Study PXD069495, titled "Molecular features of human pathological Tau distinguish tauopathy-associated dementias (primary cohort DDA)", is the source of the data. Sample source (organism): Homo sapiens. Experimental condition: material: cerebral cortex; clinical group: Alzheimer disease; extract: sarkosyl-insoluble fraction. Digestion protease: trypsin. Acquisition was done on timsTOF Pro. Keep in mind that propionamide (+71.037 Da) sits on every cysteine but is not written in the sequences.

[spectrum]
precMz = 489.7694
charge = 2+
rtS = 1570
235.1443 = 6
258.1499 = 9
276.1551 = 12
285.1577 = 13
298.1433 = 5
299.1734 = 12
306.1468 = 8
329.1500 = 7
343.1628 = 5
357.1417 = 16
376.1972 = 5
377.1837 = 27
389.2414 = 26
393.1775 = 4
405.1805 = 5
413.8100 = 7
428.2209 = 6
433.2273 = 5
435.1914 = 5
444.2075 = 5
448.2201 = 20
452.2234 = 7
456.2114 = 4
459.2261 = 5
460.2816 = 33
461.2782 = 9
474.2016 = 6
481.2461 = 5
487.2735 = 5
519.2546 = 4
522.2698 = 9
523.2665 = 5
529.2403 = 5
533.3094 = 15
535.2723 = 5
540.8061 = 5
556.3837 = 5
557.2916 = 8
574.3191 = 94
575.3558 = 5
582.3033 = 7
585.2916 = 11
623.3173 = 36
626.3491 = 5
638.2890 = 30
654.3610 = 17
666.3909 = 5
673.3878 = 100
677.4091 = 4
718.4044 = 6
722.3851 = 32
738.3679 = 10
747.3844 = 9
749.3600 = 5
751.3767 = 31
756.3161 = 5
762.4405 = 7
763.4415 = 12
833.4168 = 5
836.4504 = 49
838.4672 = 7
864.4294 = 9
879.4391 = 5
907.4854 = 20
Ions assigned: 276.1551: y2, 389.2414: y3, 460.2816: y4, 574.3191: y5, 673.3878: y6, 836.4504: y7, 907.4854: y8, 306.1468: b3, 519.2546: b5, 557.2916: y5-NH3, 481.2461: p-NH3²⁺, 285.1577: int(VNA), 299.1734: int(NAI), 377.1837: int(YVN), 448.2201: int(AYVN)
Top candidate: AAYVNAIEK [0.99]
Calculated mass: 977.5182 Da
Mass error: +6.2 ppm
Neutral mass: 977.524 Da
Termini: one end was not made by the enzyme
Order not shown by the fragments: E8-K9